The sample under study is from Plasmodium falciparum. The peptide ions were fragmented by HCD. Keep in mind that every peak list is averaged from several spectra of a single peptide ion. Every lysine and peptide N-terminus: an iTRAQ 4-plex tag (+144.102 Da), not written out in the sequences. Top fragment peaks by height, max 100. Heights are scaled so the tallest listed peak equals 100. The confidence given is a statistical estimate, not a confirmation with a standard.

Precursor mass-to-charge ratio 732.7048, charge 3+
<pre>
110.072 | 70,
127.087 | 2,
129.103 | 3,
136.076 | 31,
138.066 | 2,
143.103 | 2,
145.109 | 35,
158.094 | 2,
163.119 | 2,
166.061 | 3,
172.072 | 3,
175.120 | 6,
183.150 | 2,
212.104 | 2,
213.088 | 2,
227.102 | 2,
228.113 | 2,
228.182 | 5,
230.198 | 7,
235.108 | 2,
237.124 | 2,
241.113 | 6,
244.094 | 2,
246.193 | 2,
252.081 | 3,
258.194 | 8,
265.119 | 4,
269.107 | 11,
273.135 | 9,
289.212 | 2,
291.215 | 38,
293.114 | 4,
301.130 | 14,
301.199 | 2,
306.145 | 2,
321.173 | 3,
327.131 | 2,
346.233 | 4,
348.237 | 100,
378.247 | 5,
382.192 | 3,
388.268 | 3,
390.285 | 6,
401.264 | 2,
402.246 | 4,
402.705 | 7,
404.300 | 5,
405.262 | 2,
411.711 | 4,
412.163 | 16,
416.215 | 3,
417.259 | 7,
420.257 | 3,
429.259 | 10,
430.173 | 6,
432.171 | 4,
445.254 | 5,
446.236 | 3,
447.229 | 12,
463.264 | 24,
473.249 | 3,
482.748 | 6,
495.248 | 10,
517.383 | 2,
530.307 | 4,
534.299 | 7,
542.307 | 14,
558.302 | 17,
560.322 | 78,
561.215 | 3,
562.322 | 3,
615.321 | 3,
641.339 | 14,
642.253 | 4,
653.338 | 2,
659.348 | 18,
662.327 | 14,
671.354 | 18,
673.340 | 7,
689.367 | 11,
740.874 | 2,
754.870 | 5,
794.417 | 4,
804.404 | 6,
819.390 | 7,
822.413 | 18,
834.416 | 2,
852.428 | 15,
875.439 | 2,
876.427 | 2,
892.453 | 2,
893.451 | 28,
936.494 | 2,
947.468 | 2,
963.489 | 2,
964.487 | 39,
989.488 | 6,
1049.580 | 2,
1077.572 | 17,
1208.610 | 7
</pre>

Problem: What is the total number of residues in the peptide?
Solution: Residue count: 17.

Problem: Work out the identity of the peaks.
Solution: 110.072: Imm-H, 136.076: Imm-Y, 145.109: tag ion, 172.072: int GN, 212.104: int PN, 227.102: int EP, 230.198: a1, 235.108: int YA, 237.124: int TY-CO, 241.113: int MH-CO, 244.094: int NE, 258.194: b1, 265.119: int TY, 269.107: int MH, 273.135: int HY-CO, 291.215: y1, 293.114: int YE, 301.130: int HY, 306.145: int YAA, 348.237: y2, 382.192: int LMH, 401.264: a3, 412.163: int HYE-H2O, 429.259: b3, 430.173: int HYE, 432.171: int MHY, 445.254: y3-NH3, 530.307: a4, 542.307: y4-NH3, 558.302: b4, 561.215: int MHYE, 641.339: b5-H2O, 659.348: b5, 671.354: y5-NH3, 673.340: b11^2, 754.870: b12^2, 794.417: a6, 804.404: b6-H2O, 819.390: b13^2, 822.413: b6, 834.416: y6-NH3, 875.439: b7-H2O, 876.427: b7-NH3, 893.451: b7, 936.494: a8, 947.468: b8-NH3, 964.487: b8, 1049.580: a9, 1077.572: b9, 1208.610: b10

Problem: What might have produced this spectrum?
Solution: IGNETYAALMHYEPNGK
Match confidence: confident, 99%
Not ruled out: none

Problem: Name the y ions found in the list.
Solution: y1 and y2.